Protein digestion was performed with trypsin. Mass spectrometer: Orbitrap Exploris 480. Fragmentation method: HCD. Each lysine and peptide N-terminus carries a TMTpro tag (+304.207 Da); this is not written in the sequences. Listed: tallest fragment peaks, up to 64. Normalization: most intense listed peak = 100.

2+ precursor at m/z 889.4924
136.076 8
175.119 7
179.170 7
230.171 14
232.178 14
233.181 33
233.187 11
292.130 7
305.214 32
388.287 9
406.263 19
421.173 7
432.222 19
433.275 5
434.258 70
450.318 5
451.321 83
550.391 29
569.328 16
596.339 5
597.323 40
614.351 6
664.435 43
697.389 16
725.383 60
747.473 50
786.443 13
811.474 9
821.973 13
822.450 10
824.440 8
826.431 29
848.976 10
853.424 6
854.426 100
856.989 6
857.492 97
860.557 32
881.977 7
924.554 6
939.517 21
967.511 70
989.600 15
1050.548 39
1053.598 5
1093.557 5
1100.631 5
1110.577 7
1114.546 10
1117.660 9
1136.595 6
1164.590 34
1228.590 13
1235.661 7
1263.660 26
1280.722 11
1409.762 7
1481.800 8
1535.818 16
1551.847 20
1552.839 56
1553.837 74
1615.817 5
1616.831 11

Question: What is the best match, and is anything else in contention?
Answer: EYQELM(ox)NVK
Estimated confidence: 0.99
Alternatives: nothing close

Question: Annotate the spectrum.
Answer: 451.321 [y1 +K]; 550.391 [y2 +V]; 664.435 [y3 +N]; 811.474 [y4 +M(ox)]; 924.554 [y5 +L]; 1053.598 [y6 +E]; 434.258 [b1 +E]; 597.323 [b2 +Y]; 725.383 [b3 +Q]; 854.426 [b4 +E]; 967.511 [b5 +L]; 1114.546 [b6 +M(ox)]; 1228.590 [b7 +N]; 747.473 [y4-64]; 860.557 [y5-64]; 989.600 [y6-64]; 1117.660 [y7-64]; 1280.722 [y8-64]; 1050.548 [b6-64]; 1164.590 [b7-64]; 1263.660 [b8-64]; 406.263 [a1]; 569.328 [a2]; 697.389 [a3]; 826.431 [a4]; 939.517 [a5]; 857.492 [prec-64^2+]; 292.130 [YQ internal]; 421.173 [YQE internal]; 136.076 [imm Y]; 305.214 [tag ion]

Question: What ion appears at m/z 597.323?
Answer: m/z 597.323 is b2: the first 2 residues (EY), charge 1+.